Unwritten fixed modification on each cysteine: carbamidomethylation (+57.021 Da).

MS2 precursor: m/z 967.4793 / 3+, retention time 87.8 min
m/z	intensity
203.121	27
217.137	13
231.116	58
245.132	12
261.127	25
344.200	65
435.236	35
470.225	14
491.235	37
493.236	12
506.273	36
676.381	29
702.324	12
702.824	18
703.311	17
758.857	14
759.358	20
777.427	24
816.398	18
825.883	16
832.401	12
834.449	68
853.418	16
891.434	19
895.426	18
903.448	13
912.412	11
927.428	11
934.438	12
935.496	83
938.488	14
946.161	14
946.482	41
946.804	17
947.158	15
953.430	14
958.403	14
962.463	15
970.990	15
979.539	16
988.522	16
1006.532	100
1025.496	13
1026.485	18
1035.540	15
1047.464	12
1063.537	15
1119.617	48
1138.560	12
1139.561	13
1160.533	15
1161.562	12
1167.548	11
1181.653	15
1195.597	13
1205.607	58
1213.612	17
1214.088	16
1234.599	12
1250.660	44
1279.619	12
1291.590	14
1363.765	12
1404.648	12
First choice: VMLM[Oxidation]PEDKPETDLIMIATGTGIAPYR + a sodium ion in place of a proton (+21.982 Da) (site open)
P(correct): 90%
Protein match: ferredoxin--NADP(+) reductase (Esi_0112_0005, D8LCX8)
Position in protein: 224-249
Precursor neutral mass: 2899.416 Da
Ions assigned: 203.121: a2, 217.137: ML-CO internal, 231.116: b2, 245.132: ML internal, 261.127: LM[Oxidation] internal, 344.200: b3, 435.236: y3, 470.225: PEDK internal, 491.235: b4, 506.273: y4, 676.381: y6, 777.427: y7, 825.883: b14^2+, 834.449: y8, 935.496: y9, 970.990: y18^2+, 988.522: y10-H2O, 1006.532: y10, 1119.617: y11, 1205.607: y22^2+, 1250.660: y12

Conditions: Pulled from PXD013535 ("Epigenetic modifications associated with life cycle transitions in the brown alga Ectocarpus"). The sample derives from Ectocarpus siliculosus. Sample conditions: strain: Ec32; material: histones from isolated nuclei; extract: acid-extracted histones, SDS-PAGE gel band, protease digest. Peptides were generated by digestion with trypsin. Note that the data were acquired on Q Exactive HF-X with HCD fragmentation.